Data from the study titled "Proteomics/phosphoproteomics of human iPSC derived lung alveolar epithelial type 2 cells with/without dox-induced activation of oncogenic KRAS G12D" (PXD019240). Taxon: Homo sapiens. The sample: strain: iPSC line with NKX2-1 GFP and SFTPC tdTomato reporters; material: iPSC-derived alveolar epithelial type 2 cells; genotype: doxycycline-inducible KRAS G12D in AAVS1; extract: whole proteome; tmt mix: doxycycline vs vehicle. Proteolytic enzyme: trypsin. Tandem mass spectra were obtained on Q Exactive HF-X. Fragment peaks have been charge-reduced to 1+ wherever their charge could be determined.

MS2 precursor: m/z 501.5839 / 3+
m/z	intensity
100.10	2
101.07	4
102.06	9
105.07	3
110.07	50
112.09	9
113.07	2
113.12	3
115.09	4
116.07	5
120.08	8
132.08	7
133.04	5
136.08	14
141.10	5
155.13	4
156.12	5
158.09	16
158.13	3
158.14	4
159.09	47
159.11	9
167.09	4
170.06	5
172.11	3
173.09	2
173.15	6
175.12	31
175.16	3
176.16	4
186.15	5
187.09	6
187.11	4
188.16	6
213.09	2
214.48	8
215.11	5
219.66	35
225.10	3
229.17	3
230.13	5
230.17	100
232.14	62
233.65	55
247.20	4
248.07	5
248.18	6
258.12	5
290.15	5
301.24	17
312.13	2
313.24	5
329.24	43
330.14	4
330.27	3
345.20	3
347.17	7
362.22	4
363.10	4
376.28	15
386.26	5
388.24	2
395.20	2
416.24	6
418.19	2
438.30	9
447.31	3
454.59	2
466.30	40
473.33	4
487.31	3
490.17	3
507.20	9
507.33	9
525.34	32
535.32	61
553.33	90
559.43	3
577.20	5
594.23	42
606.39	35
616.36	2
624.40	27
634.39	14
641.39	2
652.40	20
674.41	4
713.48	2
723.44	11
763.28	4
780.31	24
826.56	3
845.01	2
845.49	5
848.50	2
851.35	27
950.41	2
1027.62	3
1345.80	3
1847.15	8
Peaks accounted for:
* 175.12 = y(1) +R
* 232.14 = y(2) +G
* 347.17 = y(3) +D
* 507.20 = y(4) +C(cam)
* 594.23 = y(5) +S
* 780.31 = y(6) +W
* 851.35 = y(7) +A
* 950.41 = y(8) +V
* 329.24 = b(1) +(tmt)-V
* 466.30 = b(2) +H
* 233.65 = b(2)++
* 553.33 = b(3) +S
* 652.40 = b(4) +V
* 723.44 = b(5) +A
* 362.22 = b(5)++
* 158.09 = y(1)-NH3
* 215.11 = y(2)-NH3
* 330.14 = y(3)-NH3
* 490.17 = y(4)-NH3
* 577.20 = y(5)-NH3
* 763.28 = y(6)-NH3
* 535.32 = b(3)-H2O
* 634.39 = b(4)-H2O
* 301.24 = a(1)
* 438.30 = a(2)
* 525.34 = a(3)
* 624.40 = a(4)
* 159.11 = int SV-CO
* 187.11 = int SV
* 225.10 = int HS
* 230.13 = int AW-CO
* 248.07 = int SC(cam)
* 258.12 = int AW
* 363.10 = int SC(cam)D
* 395.20 = int HSVA
* 110.07 = imm. H
* 112.09 = imm. R-NH3
* 133.04 = imm. C(cam)
* 159.09 = imm. W
* 230.17 = intact tag
Best candidate: (tmt)-VHSVAWSC(cam)DGR - 99%
Calculated mass: 1501.7299 Da; Precursor error: -0.0 ppm; Matched intensity: 74%; Protein match: THO complex subunit 3 (THOC3, Q96J01); Residues whose order the peaks leave open: none